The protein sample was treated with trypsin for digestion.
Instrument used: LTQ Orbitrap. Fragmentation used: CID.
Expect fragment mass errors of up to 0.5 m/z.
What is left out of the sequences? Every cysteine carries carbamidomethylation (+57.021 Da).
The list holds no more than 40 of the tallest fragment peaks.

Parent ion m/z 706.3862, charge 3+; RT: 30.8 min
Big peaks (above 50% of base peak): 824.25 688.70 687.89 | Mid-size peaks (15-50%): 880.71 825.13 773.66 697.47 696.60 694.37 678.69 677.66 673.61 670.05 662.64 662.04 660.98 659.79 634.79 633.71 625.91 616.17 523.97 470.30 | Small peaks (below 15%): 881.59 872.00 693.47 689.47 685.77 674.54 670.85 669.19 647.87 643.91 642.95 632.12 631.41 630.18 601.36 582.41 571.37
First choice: unassigned